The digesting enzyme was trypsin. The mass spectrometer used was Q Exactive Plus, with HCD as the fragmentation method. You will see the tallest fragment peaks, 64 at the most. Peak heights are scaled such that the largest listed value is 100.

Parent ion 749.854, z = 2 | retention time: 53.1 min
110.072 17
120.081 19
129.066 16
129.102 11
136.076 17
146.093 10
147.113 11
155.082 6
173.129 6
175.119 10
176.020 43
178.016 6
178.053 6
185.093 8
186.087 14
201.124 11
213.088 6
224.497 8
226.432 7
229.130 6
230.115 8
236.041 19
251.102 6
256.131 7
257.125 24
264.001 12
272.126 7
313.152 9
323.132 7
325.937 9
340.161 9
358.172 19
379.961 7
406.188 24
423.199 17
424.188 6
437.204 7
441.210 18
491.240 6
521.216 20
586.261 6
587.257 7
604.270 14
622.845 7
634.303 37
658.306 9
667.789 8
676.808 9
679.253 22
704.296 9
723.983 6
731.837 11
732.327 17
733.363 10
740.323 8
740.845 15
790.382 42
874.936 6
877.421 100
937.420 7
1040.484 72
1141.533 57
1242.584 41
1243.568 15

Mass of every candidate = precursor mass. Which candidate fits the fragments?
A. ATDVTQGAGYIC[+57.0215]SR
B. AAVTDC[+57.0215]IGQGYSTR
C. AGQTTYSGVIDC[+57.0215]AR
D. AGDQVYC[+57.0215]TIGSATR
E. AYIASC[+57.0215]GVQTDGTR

C - AGQTTYSGVIDC[+57.0215]AR. Compare the matched b and y ions: 1 for A, 1 for B, 13 for C, 2 for D and 1 for E.

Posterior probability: 0.99
Annotation: 129.066 (b2) | 136.076 (immonium Y) | 175.119 (y1) | 186.087 (internal-GQ) | 229.130 (a3) | 230.115 (internal-QT) | 251.102 (internal-YS) | 257.125 (b3) | 340.161 (b4-H2O) | 358.172 (b4) | 406.188 (y3) | 441.210 (b5-H2O) | 521.216 (y4) | 604.270 (b6-H2O) | 634.303 (y5) | 733.363 (y6) | 740.845 (precursor-H2O²⁺) | 790.382 (y7) | 877.421 (y8) | 1040.484 (y9) | 1141.533 (y10) | 1242.584 (y11)